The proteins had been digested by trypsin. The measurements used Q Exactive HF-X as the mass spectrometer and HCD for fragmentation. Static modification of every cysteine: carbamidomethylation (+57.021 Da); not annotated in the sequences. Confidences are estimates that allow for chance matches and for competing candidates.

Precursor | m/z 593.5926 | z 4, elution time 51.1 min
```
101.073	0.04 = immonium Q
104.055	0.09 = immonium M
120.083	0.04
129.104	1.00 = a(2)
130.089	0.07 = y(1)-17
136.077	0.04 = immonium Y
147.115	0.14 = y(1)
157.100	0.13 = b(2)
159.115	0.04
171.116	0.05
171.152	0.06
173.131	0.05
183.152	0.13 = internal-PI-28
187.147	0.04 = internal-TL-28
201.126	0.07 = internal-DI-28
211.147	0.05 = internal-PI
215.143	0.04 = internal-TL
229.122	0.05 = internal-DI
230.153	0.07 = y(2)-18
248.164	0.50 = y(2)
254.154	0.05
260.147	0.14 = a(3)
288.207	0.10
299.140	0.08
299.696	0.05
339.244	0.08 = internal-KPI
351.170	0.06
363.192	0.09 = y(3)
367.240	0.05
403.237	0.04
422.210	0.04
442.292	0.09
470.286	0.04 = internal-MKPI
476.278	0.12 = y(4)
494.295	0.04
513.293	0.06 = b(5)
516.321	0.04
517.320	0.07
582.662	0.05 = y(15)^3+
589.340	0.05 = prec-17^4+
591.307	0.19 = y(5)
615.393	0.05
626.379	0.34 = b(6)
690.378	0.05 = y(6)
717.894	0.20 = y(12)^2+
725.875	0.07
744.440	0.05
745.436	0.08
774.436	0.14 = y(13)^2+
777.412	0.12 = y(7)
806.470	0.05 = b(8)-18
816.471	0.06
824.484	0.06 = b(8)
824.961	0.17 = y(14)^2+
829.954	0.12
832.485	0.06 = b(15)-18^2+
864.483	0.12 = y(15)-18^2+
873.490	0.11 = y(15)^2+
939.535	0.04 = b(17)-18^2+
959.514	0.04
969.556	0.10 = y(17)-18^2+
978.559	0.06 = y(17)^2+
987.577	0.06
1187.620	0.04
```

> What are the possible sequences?
GVMKPIPTLYRPLQSVDIDTK
Posterior probability: 99%
Close rivals: none found

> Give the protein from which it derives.
Chorismate synthase (aroC, A0A1D2LVS9, Brochothrix thermosphacta), residues 309 to 329 (other genes whose proteins hold it: 1).